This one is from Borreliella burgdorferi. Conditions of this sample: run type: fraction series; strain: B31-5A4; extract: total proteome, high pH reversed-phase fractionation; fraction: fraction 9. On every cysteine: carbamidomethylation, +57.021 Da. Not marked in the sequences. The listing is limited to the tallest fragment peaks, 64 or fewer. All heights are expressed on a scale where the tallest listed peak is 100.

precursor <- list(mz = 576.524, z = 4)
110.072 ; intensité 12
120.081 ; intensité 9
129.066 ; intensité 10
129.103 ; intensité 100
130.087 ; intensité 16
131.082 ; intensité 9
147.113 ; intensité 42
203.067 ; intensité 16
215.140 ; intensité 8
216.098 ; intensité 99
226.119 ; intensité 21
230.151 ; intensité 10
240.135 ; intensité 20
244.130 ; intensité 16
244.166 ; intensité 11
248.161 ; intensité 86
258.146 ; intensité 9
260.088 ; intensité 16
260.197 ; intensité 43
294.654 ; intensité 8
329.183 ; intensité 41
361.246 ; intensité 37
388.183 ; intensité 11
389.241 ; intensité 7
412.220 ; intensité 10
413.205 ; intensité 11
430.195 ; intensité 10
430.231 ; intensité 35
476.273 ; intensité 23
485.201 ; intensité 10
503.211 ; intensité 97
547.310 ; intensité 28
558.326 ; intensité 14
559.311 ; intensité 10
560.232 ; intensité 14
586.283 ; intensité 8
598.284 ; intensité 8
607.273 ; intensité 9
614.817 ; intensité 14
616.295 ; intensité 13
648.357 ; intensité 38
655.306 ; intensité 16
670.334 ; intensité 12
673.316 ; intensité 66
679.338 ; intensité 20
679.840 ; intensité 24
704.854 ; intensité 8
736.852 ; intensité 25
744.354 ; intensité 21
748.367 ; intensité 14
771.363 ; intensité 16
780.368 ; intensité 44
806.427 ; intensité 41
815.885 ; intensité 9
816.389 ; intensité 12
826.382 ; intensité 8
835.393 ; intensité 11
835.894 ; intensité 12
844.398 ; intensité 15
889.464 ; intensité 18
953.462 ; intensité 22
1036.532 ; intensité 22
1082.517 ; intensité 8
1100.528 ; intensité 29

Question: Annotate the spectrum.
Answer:
m/z 147.113: y1 +K
m/z 260.197: y2 +L
m/z 389.241: y3 +E
m/z 476.273: y4 +S
m/z 547.310: y5 +A
m/z 648.357: y6 +T
m/z 806.427: y8 +GT
m/z 953.462: y9 +M[Oxidation]
m/z 1100.528: y10 +F
m/z 614.817: y11++ +K
m/z 679.338: y12++ +E
m/z 736.852: y13++ +D
m/z 780.368: y14++ +S
m/z 815.885: y15++ +A
m/z 844.398: y16++ +G
m/z 244.130: b2 +DK
m/z 388.183: b4 +SG
m/z 503.211: b5 +D
m/z 616.295: b6 +L
m/z 673.316: b7 +G
m/z 744.354: b8 +A
m/z 129.103: y1-H2O
m/z 130.087: y1-NH3
m/z 889.464: y9-CH4SO
m/z 1036.532: y10-CH4SO
m/z 1082.517: y10-H2O
m/z 670.334: y12-H2O++
m/z 704.854: y13-CH4SO++
m/z 748.367: y14-CH4SO++
m/z 771.363: y14-H2O++
m/z 835.393: y16-H2O++
m/z 226.119: b2-H2O
m/z 485.201: b5-H2O
m/z 598.284: b6-H2O
m/z 655.306: b7-H2O
m/z 129.066: internal-GA
m/z 203.067: internal-SD
m/z 216.098: internal-GAS
m/z 230.151: internal-EK-CO
m/z 240.135: internal-EK-H2O
m/z 258.146: internal-EK
m/z 260.088: internal-SGD
m/z 329.183: internal-LGAS
m/z 120.081: imm(F)
m/z 679.840: y12++ iso1
m/z 816.389: y15++ iso1
m/z 835.894: y16-H2O++ iso1

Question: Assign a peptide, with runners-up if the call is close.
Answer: DKSGDLGASDEKFM[Oxidation]GTTASELK (0.99)

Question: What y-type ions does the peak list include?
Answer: y1, y2, y3, y4, y5, y6, y8, y9, y10, y11, y12, y13, y14, y15 and y16.

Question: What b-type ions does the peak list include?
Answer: b2, b4, b5, b6, b7 and b8.